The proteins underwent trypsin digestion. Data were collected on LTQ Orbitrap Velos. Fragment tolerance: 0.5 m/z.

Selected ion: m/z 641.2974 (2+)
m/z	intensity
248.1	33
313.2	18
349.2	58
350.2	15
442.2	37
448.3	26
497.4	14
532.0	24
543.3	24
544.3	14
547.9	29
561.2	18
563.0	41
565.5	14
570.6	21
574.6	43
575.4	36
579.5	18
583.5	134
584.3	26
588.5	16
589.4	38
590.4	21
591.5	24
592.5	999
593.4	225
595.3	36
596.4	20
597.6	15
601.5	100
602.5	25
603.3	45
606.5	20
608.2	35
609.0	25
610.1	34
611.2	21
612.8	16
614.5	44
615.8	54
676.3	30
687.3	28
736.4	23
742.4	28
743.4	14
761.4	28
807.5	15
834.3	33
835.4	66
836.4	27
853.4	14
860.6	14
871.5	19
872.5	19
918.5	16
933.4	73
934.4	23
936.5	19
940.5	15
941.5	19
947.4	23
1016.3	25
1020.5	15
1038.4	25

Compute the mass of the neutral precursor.
Computed: 1280.580 Da. Method: (m/z − 1.00728) × 2.

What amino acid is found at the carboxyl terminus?
K (lysine).

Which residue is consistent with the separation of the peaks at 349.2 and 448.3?
Difference 99.1, in line with valine (V) (residue mass 99.1).

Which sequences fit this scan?
SRS(ph)EFFVTTK
Est. probability: 95%

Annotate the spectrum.
parent-H3PO4²⁺ 592.5; b7 933.4; b7-H3PO4 835.4; y3 349.2; b4-H3PO4 442.2; y5 595.3; y2 248.1; b6 834.3; b5 687.3; y6 742.4; b7-H3PO4 iso1 836.4; y4 448.3; y8 1038.4; b8-H2O 1016.3; b7 iso1 934.4; b6-H3PO4 736.4; b8-H3PO4 936.5; b3-H3PO4 313.2; y3 iso1 350.2; y6 iso1 743.4